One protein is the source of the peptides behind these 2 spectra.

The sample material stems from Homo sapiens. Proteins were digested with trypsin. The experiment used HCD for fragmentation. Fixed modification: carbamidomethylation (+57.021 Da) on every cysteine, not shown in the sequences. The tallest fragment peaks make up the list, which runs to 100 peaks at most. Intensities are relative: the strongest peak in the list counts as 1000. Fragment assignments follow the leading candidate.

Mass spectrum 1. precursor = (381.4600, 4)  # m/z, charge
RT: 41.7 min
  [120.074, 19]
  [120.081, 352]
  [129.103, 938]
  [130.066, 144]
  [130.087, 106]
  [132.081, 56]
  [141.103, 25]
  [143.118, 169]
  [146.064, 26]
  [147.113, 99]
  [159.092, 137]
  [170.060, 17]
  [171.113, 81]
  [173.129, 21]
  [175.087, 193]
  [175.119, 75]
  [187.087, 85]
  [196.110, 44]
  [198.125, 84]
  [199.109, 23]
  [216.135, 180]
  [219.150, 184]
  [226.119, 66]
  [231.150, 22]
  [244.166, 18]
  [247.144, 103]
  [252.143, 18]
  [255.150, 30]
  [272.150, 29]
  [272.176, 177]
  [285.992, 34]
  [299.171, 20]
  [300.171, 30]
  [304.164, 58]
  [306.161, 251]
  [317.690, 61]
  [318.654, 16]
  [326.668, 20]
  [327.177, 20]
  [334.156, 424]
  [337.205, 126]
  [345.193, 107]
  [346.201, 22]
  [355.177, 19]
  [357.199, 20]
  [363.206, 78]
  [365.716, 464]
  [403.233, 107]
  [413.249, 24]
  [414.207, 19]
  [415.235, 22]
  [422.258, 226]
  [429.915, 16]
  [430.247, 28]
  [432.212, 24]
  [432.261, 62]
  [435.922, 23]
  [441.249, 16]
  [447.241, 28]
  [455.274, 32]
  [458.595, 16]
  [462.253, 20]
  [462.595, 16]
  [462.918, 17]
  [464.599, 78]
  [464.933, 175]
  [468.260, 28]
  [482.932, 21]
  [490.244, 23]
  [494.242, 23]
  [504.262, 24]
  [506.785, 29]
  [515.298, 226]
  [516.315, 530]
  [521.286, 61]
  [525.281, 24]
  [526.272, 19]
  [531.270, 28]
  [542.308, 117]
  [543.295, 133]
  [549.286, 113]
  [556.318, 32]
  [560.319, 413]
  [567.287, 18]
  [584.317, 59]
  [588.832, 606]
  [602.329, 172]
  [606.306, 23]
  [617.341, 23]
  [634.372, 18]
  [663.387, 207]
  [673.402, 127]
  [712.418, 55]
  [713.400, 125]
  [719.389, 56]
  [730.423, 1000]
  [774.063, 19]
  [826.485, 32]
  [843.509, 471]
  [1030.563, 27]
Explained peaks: 730.423: y6, 129.103: y1-H2O, 588.832: y9^2, 843.509: y7, 365.716: y6^2, 334.156: int(FW), 560.319: y4, 120.081: imm(F), 306.161: int(FW-CO), 422.258: y7^2, 515.298: y8^2, 216.135: int(SK), 272.176: int(WI-CO), 143.118: int(IG-CO), 159.092: imm(W), 543.295: y4-NH3, 673.402: y5, 337.205: y5^2, 713.400: y6-NH3, 542.308: y4-H2O, 549.286: int(SKFW), 345.193: int(SKF-H2O), 130.087: y1-NH3, 147.113: y1, 198.125: int(SK-H2O), 171.113: int(IG), 464.599: y11^3, 363.206: int(SKF), 432.261: y3, 712.418: y6-H2O, 455.274: int(GLQR), 826.485: y7-NH3, 300.171: int(WI), 506.785: y8-NH3^2, 272.150: y4-NH3^2, 447.241: int(FWI), 504.262: int(FWIG), 413.249: y7-H2O^2, 494.242: b4, 415.235: y3-NH3, 357.199: y6-NH3^2, 462.253: int(KFW), 299.171: int(GLQ)
Candidate sequences:
  MSKFWIGLQREK - 0.90

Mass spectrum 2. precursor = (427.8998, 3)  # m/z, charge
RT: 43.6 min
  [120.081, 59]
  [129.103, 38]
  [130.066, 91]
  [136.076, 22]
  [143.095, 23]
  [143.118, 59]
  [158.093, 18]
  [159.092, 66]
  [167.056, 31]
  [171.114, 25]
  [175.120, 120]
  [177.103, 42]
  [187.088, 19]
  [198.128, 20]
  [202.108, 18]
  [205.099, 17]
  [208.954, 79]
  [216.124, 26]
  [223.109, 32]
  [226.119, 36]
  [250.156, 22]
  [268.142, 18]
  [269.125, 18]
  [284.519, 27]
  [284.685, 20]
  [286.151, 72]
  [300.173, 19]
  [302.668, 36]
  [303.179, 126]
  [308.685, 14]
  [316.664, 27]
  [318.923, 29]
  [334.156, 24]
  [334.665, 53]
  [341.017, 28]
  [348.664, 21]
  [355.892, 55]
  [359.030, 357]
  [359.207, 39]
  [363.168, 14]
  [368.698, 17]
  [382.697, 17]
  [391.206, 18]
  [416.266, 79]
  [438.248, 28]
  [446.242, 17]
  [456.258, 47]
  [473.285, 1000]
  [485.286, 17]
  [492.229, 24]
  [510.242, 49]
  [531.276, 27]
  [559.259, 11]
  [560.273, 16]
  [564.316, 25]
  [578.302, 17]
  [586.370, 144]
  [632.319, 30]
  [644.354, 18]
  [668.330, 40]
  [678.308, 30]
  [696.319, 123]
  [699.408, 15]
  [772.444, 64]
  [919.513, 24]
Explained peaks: 473.285: y4, 586.370: y5, 303.179: y2, 696.319: b5, 175.120: y1, 416.266: y3, 286.151: y2-NH3, 159.092: imm(W), 772.444: y6, 143.118: int(IG-CO), 120.081: imm(F), 510.242: b4, 456.258: y4-NH3, 668.330: a5, 632.319: b5-CH4SO, 678.308: b5-H2O, 171.114: int(IG), 492.229: b4-H2O, 334.156: int(FW), 919.513: y7, 348.664: b5^2, 300.173: int(WI), 158.093: y1-NH3, 446.242: b4-CH4SO, 363.168: b3
Candidate sequences:
  M(ox)SKFWIGLQR - 0.99

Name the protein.
Complement component C1q receptor (CD93, Q9NPY3).

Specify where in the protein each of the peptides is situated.
MSKFWIGLQR (90-99), MSKFWIGLQREK (90-101).

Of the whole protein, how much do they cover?
Coverage 2% (12/652 residues).